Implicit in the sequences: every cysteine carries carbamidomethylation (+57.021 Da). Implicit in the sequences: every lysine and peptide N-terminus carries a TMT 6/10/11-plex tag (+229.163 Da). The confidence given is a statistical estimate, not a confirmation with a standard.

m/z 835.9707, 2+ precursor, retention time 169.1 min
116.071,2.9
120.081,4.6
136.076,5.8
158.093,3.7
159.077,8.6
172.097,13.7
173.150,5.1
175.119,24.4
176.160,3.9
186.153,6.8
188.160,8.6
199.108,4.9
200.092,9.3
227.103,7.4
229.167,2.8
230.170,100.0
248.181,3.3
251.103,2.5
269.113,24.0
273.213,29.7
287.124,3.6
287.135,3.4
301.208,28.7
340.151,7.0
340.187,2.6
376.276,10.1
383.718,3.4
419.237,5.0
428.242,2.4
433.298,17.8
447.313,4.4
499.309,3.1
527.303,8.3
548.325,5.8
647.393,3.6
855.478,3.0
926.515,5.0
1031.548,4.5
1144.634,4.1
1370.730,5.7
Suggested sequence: APELGSAAISAALDR, probability 0.90
Modifications: only the fixed ones
Elemental formula: C69[13C]4H124N19[15N]O24
Explained intensity: 56%
Bond coverage: 6 of 14
Measured neutral mass: 1669.927 Da
Stretches of unproven order: P2-E3, G5-A7, I9-D14
Matched peaks: 175.119 (y1) | 1031.548 (y11) | 1144.634 (y12) | 1370.730 (y14) | 301.208 (b1) | 527.303 (b3) | 855.478 (b7) | 926.515 (b8) | 158.093 (y1-NH3) | 273.213 (a1) | 499.309 (a3) | 287.135 (internal GSAA) | 340.187 (internal PEL) | 230.170 (tag ion)

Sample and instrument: This one is from Emiliania huxleyi. The enzyme used for digestion was trypsin. Spectra were acquired by HCD fragmentation; the instrument was Q Exactive HF.